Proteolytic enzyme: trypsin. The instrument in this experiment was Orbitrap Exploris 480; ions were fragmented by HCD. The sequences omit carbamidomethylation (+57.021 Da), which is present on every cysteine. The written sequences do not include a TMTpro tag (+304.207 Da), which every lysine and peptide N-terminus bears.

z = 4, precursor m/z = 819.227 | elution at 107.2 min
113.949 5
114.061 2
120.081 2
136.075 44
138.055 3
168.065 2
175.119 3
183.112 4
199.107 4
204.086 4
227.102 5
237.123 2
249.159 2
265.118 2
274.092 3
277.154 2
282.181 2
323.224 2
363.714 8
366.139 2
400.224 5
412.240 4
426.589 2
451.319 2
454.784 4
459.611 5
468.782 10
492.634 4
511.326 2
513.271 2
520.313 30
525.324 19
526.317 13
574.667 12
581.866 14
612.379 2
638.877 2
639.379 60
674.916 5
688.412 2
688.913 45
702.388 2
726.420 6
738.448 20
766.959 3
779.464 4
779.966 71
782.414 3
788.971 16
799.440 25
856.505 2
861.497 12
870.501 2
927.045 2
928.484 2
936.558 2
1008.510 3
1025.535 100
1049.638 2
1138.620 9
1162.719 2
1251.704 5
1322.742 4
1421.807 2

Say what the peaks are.
imm Y = 136.08 | y1 = 175.12 | internal-PE-CO = 199.11 | internal-PE = 227.10 | internal-TY-CO = 237.12 | internal-YL-CO = 249.16 | internal-TY = 265.12 | internal-YL = 277.15 | b4 2+ = 363.71 | y7 2+ = 400.22 | b5 2+ = 412.24 | b6 2+ = 468.78 | y9 2+ = 513.27 | b7 2+ = 525.32 | b8 2+ = 581.87 | b3 = 612.38 | b9 2+ = 639.38 | b10 2+ = 688.91 | y6 = 702.39 | b4 = 726.42 | b11 2+ = 738.45 | b12-H2O 2+ = 779.97 | y7-NH3 = 782.41 | b12 2+ = 788.97 | y7 = 799.44 | b13-H2O 2+ = 861.50 | b13 2+ = 870.50 | b14 2+ = 927.05 | y8 = 928.48 | b6 = 936.56 | y9-NH3 = 1008.51 | y9 = 1025.54 | b7 = 1049.64 | y10 = 1138.62 | b8 = 1162.72 | y11 = 1251.70 | y12 = 1322.74 | y13 = 1421.81

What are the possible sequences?
VHANPLLIDVVTYLVALIPEPSAQQLR, 0.99

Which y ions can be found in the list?
y1, y6, y7, y8, y9, y10, y11, y12 and y13.

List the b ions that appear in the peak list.
b3, b4, b5, b6, b7, b8, b9, b10, b11, b12, b13 and b14.

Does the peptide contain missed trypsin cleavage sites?
No.

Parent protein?
Apolipoprotein B-100 (APOB, P04114), residues 401 to 427.